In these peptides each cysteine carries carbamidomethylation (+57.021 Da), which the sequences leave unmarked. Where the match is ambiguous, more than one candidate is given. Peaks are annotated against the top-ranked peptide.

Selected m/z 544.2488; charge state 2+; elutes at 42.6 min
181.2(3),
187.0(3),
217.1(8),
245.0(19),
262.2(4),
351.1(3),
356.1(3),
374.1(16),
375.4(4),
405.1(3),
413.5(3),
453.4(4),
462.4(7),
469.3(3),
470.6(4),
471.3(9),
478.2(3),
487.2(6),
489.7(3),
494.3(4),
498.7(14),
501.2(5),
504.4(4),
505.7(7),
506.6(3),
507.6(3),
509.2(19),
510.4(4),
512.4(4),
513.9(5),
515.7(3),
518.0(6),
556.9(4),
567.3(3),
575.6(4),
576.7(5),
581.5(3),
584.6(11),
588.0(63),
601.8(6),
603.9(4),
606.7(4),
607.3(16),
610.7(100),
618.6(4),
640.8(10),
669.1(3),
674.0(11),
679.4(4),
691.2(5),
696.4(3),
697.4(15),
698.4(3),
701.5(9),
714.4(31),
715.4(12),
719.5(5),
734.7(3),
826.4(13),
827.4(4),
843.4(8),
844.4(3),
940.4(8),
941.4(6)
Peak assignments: 217.1 is a2 | 245.0 is b2 | 262.2 is y2 | 356.1 is b3-H2O | 374.1 is b3 | 697.4 is y6-NH3 | 698.4 is y6-NH3 13C | 714.4 is y6 | 715.4 is y6 13C | 826.4 is b7 | 827.4 is b7 13C | 843.4 is y7 | 844.4 is y7 13C | 940.4 is b8
Potential peptides:
1. DEEPKNLNE (confidence 99%)
Chemical formula: C44H70N12O20
Cleavages seen: 4 of 8
Observed mass: 1086.483 Da

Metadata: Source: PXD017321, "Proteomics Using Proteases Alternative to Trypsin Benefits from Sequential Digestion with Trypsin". Source organism: Schizosaccharomyces pombe OY26. Conditions of this sample: strain: oy26; material: whole cell lysate; extract: in-gel digest with AspN. The protein sample was treated with Asp-N for digestion. Instrument: LTQ Orbitrap Elite; fragmentation: CID. Expect fragment mass errors of up to 0.5 m/z.